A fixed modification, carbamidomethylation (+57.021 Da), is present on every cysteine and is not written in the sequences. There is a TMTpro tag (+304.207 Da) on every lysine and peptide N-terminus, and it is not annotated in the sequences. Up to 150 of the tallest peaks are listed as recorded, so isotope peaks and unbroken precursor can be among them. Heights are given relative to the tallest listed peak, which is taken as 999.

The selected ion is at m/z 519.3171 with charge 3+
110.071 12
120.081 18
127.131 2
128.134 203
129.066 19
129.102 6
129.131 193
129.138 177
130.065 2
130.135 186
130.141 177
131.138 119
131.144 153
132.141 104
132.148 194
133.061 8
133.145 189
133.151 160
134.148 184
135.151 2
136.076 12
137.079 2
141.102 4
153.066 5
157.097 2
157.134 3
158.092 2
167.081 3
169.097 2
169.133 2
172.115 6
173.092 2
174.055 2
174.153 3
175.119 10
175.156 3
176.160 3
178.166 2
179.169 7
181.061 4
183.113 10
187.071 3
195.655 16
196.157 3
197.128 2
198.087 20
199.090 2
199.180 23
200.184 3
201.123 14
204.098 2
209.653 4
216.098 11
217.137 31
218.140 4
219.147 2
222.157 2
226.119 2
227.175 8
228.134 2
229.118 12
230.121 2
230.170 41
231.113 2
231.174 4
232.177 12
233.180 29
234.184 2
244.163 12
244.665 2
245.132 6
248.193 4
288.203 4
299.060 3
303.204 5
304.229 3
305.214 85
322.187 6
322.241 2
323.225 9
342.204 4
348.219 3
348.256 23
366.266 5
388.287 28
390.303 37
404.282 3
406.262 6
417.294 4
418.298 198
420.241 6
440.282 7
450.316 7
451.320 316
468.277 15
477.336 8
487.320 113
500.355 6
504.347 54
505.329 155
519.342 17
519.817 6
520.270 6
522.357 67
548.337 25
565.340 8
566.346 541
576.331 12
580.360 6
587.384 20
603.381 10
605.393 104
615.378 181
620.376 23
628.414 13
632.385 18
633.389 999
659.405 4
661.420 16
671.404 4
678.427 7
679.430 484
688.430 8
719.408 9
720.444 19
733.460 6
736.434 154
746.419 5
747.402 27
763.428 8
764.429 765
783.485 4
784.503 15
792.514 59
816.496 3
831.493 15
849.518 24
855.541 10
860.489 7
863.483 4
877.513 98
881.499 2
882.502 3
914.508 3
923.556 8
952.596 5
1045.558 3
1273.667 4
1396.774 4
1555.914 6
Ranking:
#1 LSQMILDK | firm, 99%
PTMs: only the fixed ones
Chemical formula: C57[13C]14H124N12[15N]4O19S
Explained intensity: 89%
Bonds covered: 7 of 7
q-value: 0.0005
Measured neutral mass: 1554.929 Da
Residues the ladder does not order: none
Peaks accounted for: 127.131 reporter | 128.134 reporter | 129.131 reporter | 129.138 reporter | 130.135 reporter | 130.141 reporter | 131.138 reporter | 131.144 reporter | 132.141 reporter | 132.148 reporter | 133.145 reporter | 133.151 reporter | 134.148 reporter | 135.151 reporter | 198.087 int SQ-H2O | 199.090 int SQ-H2O isotope | 199.180 int IL-CO | 200.184 int IL-CO isotope | 201.123 int LD-CO | 216.098 int SQ | 217.137 int MI-CO | 218.140 int MI-CO isotope | 227.175 int IL | 229.118 int LD | 230.121 int LD isotope | 245.132 int MI | 305.214 cleaved tag | 342.204 int ILD | 390.303 a(1)+ | 418.298 b(1)+ | 451.320 y(1)+ | 477.336 a(2)+ | 487.320 b(2)-H2O+ | 505.329 b(2)+ | 548.337 y(2)-H2O+ | 566.346 y(2)+ | 605.393 a(3)+ | 615.378 b(3)-H2O+ | 633.389 b(3)+ | 661.420 y(3)-H2O+ | 679.430 y(3)+ | 736.434 a(4)+ | 746.419 b(4)-H2O+ | 747.402 b(4)-NH3+ | 764.429 b(4)+ | 792.514 y(4)+ | 849.518 a(5)+ | 860.489 b(5)-NH3+ | 877.513 b(5)+ | 923.556 y(5)+

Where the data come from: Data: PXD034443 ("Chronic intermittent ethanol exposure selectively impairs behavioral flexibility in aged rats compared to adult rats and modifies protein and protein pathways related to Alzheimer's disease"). The sample under study is from Rattus norvegicus. Recorded for this sample: material: hippocampus; time: aged (70 weeks old at start); tmt mix: ethanol gavage and water gavage rats; fraction: 14. The sample was digested using trypsin. Instrument for these spectra: Q Exactive HF.